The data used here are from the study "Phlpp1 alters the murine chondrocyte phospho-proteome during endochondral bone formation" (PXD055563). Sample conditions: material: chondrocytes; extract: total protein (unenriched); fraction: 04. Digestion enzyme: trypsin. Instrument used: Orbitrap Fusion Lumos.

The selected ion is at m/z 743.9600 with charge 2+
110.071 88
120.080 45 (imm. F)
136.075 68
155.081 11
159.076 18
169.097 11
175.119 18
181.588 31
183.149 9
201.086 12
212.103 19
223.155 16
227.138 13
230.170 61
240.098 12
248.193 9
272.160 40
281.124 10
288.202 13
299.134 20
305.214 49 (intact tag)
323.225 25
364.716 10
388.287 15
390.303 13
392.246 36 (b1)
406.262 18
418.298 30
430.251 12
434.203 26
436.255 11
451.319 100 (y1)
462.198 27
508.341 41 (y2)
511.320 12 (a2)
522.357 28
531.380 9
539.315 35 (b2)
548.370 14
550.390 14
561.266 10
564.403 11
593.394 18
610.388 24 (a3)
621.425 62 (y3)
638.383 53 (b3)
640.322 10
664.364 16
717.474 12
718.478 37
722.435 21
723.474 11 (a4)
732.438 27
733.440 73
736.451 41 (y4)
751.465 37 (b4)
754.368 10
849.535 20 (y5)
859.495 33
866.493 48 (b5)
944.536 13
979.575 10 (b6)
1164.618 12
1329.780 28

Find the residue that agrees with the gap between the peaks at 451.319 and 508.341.
The spacing of 57.022 matches glycine (G), whose residue mass is 57.021.

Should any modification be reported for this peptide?
Yes, specifically a TMTpro tag on the N-terminus, deamidation on N5 and a TMTpro tag on K8.

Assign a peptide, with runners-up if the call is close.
{"(tmtpro)-SFVLN(deam)LGK(tmtpro)": "99%"}

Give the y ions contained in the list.
y1, y2, y3, y4 and y5.

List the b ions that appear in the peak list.
b1, b2, b3, b4, b5 and b6.

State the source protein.
Galectin-1 (Lgals1, P16045), residues 30 to 37.